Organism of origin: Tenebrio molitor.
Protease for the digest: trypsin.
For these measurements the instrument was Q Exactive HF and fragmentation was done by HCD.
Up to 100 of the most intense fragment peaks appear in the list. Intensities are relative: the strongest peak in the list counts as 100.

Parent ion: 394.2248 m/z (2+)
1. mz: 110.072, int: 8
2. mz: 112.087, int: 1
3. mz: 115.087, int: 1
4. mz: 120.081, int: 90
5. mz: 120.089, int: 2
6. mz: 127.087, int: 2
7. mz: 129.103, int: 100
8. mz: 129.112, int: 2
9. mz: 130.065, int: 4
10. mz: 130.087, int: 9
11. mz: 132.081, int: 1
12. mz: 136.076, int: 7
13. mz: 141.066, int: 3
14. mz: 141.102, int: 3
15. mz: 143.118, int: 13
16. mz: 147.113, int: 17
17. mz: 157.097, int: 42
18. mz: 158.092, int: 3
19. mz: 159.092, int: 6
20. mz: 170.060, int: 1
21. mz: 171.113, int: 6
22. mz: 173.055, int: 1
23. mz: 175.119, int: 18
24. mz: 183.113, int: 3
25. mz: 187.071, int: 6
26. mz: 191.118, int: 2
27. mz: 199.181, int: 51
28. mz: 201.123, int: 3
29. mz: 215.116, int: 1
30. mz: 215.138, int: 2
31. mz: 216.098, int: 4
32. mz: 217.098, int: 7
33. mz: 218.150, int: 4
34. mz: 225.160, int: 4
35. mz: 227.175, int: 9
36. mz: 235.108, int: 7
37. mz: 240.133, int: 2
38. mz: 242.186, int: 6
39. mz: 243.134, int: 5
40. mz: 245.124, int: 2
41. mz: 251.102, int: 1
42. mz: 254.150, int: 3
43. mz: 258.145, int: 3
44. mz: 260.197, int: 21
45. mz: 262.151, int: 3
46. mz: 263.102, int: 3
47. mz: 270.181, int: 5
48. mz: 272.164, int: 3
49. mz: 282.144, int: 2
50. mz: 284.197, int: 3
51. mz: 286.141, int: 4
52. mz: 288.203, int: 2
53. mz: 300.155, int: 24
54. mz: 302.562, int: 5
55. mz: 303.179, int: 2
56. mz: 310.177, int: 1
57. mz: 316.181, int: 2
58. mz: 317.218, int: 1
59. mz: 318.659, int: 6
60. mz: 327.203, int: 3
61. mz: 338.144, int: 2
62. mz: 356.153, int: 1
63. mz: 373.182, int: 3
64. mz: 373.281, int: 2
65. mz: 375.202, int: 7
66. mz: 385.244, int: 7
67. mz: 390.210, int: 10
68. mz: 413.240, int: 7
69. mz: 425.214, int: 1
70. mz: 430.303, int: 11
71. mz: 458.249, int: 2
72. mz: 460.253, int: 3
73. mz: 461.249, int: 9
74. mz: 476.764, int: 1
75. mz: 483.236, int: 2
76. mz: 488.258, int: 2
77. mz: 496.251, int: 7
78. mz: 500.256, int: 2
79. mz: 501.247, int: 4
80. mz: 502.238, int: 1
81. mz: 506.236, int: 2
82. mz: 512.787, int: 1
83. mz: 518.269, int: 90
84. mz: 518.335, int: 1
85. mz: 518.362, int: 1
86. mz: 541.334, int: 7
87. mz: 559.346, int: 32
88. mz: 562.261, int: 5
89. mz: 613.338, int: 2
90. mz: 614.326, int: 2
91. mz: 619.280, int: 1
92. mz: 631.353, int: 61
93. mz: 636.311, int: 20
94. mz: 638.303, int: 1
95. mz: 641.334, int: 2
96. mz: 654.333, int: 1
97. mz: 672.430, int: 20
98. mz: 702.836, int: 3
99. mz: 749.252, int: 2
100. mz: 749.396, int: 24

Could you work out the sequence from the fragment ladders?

The 2+ precursor ion, m/z 394.2248, has neutral mass 786.435 Da.

y series, C-terminal residue first, counted from water plus a proton (19.018):
y1 175.119: +156.101 = R
y2 303.179: +128.060 = Q
y3 390.210: +87.031 = S
y4 461.249: +71.039 = A
y5 518.269: +57.020 = G
y6 631.353: +113.084 = L/I
From: last y ion; to: whole peptide (MH+); difference: 156.09 = tentatively R, or G + V, order unknown

Here is the b series, read from the N-terminus and starting from a proton (1.007):
b? 157.097: +156.090 = tentatively R, or G + V, order unknown
b? 270.181: +113.084 = L/I
b? 327.203: +57.022 = G

From these steps alone: <gap 156.090>LGASQR. Any L could be I.

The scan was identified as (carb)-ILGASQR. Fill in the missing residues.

(carb)-I accounts for the 156.090 gap (calc. 156.090).
Total: 786.435 Da calculated, 786.435 Da from the precursor.

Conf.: highly likely
Peak identities: 175.119 y1, 303.179 y2, 390.210 y3, 461.249 y4, 518.269 y5, 631.353 y6, 316.181 y6++, 157.097 b1, 270.181 b2, 327.203 b3, 158.092 y1-NH3, 373.182 y3-NH3, 500.256 y5-H2O, 501.247 y5-NH3, 614.326 y6-NH3, 129.103 a1, 242.186 a2, 216.098 GAS internal, 112.087 imm(R-NH3)